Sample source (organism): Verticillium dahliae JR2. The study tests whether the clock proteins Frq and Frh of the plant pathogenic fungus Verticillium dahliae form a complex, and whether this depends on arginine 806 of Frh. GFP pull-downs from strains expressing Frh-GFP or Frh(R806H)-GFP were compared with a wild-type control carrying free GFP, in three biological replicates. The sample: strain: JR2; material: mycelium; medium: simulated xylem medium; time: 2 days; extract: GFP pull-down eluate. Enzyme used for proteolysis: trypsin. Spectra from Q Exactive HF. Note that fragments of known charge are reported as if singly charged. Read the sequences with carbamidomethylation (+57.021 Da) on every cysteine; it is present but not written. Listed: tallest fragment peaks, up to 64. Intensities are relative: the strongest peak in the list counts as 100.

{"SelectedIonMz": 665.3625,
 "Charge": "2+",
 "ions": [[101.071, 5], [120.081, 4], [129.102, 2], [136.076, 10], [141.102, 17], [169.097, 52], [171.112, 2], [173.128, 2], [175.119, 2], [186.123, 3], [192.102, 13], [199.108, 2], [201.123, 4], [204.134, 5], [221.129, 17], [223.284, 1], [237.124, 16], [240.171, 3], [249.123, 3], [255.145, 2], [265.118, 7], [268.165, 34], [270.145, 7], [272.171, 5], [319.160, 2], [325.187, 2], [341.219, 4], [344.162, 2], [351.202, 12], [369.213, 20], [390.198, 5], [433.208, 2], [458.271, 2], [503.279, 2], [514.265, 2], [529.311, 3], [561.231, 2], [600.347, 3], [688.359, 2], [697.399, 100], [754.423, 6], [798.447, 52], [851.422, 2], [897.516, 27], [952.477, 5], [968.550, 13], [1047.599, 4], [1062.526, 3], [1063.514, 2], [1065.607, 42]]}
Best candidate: YTPAVTPAASVPR
Confidence: confident
Other possibilities: none close
PTMs: none
Chemical formula: C60H96N16O18
Calculated monoisotopic mass: 1328.7089 Da
Mass error: +1.2 ppm
Explained intensity: 81%
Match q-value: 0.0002
Observed mass: 1328.710 Da
Order taken from the database: Y1-T2, S10-V11
Explained peaks: 136.076 is imm. Y; 141.102 is int(PA-CO); 169.097 is int(PA); 171.112 is int(AV); 173.128 is int(VT-CO); 175.119 is y1; 199.108 is int(TP); 201.123 is int(VT); 237.124 is a2; 255.145 is y2-NH3; 265.118 is b2; 268.165 is int(PAV); 270.145 is int(TPA); 272.171 is y2; 344.162 is b3-H2O; 369.213 is int(TPAV); 433.208 is b4; 458.271 is y4; 514.265 is b5-H2O; 529.311 is y5; 600.347 is y6; 697.399 is y7; 798.447 is y8; 897.516 is y9; 968.550 is y10; 1047.599 is y11-H2O; 1065.607 is y11